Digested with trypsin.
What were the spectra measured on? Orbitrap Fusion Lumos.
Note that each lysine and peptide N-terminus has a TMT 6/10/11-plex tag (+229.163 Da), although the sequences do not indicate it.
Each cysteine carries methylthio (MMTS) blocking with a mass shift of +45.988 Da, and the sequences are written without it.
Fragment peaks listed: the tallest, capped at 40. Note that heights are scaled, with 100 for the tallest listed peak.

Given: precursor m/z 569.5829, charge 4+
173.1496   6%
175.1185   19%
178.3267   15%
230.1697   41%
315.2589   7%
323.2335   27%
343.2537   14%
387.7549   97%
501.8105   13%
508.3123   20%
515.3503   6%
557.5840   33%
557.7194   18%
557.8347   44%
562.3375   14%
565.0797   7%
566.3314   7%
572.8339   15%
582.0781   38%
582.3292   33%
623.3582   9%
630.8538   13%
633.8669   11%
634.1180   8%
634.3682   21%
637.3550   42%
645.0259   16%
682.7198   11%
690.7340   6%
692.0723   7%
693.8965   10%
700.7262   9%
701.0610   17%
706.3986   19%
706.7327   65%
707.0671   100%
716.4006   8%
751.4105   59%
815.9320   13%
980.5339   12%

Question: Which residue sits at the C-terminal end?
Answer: R (arginine).

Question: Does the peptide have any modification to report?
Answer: Yes. Modification(s): deamidation on Q10.

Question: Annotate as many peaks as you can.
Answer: 175.1185 y1+; 323.2335 y3++; 387.7549 y4++; 501.8105 y6++; 566.3314 y7++; 630.8538 y8++; 645.0259 y12+++; 343.2537 b1+; 508.3123 b5++; 572.8339 b6++; 637.3550 b7++; 693.8965 b8++; 751.4105 b9++; 815.9320 b10++; 515.3503 y2-NH3+; 315.2589 a1+; 565.0797 p-H2O++++; 230.1697 cleaved tag

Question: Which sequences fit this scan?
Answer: IAEKDEEIDQ[+0.9840]LKR
ID confidence: confident

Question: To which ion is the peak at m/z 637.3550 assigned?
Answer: At m/z 637.3550 the ion is b7++, which denotes the first 7 residues (IAEKDEE), charge 2+.